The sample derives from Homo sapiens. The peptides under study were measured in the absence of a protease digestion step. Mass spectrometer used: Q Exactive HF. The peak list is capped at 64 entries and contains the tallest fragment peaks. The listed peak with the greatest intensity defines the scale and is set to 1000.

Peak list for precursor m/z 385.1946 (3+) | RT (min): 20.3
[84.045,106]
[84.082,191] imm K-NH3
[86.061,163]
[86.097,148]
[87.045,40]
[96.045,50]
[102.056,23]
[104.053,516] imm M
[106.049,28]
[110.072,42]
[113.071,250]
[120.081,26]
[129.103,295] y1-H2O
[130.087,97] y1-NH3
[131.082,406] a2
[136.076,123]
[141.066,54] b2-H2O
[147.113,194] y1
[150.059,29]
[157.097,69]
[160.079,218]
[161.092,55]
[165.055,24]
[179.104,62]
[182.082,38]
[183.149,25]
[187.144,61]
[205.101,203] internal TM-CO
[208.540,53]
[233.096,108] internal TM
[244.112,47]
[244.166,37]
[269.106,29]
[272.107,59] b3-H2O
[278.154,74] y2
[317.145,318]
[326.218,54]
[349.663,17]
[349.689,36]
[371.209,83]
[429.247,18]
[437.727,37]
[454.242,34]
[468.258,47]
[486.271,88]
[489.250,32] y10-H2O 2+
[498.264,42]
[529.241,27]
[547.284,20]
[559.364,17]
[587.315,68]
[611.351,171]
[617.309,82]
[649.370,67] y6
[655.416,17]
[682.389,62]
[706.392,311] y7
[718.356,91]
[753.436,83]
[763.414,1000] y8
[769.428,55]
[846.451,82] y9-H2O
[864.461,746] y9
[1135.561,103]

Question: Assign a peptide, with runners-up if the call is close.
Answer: GTMTGGGSKVMK (secure)

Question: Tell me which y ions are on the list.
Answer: y1, y2, y6, y7, y8 and y9.

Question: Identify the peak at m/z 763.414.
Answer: The peak at m/z 763.414 is assigned to y8, which represents the last 8 residues (GGGSKVMK), charge 1+.

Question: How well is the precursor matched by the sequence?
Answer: Theoretical m/z = 385.1950, thus error = -1.0 ppm.

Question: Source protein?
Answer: Structural maintenance of chromosomes protein 4 (SMC4, Q9NTJ3), residues 749 to 760.